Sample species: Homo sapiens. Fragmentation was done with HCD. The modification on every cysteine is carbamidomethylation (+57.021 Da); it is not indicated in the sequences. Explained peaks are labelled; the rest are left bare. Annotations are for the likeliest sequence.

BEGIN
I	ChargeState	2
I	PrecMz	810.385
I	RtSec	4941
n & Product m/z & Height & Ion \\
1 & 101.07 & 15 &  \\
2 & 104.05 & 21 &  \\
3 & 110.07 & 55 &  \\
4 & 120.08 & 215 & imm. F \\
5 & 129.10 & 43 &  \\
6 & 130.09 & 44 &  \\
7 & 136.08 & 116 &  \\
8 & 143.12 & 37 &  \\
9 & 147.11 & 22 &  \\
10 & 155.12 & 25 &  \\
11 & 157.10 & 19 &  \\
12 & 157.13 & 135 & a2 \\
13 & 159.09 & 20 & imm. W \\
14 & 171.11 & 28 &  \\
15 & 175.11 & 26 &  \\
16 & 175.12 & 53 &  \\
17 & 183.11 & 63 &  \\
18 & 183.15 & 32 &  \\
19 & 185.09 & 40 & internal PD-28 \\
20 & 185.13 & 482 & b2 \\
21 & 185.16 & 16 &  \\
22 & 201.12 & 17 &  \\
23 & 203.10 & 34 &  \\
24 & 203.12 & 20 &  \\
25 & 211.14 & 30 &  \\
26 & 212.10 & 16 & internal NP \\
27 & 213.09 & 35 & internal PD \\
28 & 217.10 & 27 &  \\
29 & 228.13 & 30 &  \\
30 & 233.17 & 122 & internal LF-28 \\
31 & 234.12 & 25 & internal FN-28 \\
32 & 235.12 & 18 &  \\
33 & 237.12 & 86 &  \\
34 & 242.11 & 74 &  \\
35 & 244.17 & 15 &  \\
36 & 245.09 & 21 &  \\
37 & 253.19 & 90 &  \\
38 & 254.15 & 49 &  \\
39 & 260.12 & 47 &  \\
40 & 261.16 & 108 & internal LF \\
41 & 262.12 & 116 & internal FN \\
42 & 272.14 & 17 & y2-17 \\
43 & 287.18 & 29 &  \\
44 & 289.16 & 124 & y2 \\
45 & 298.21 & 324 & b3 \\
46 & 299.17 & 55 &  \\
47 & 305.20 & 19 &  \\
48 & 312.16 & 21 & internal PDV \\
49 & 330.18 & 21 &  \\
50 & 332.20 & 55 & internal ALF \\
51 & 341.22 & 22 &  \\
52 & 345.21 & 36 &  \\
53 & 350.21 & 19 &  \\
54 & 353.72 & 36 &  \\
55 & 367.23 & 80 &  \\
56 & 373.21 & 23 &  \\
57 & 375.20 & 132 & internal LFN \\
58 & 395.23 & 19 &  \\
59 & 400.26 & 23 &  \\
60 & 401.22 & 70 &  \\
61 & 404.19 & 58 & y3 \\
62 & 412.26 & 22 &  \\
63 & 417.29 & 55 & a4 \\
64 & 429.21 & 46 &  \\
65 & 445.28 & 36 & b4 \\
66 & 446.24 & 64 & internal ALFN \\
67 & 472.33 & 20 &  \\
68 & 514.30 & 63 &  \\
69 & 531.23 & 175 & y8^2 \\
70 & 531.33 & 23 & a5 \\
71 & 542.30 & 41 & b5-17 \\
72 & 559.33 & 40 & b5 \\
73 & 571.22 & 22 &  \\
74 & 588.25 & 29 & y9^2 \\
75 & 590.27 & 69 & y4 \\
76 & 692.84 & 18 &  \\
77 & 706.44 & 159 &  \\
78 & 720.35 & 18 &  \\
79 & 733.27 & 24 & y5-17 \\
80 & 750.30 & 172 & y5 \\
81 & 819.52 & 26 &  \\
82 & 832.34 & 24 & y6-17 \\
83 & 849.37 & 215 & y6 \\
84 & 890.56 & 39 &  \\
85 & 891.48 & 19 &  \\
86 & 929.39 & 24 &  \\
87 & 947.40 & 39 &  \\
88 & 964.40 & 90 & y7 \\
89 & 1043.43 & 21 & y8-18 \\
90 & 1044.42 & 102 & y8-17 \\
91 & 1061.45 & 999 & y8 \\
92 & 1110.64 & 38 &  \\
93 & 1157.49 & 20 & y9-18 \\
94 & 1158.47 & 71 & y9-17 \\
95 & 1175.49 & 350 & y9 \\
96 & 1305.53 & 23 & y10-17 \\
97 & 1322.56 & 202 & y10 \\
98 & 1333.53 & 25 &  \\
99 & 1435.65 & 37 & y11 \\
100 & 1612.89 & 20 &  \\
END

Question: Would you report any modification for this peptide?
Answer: No, none to report.

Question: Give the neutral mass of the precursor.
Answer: M = (m/z − 1.00728) × 2 = 1618.755 Da.

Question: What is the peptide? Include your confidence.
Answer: LALFNPDVCWDRN
Reliability: very strong, 99%

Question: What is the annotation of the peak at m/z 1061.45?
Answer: m/z 1061.45 represents y8, namely the last 8 residues (PDVCWDRN), charge 1+.

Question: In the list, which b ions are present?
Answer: b2, b3, b4 and b5.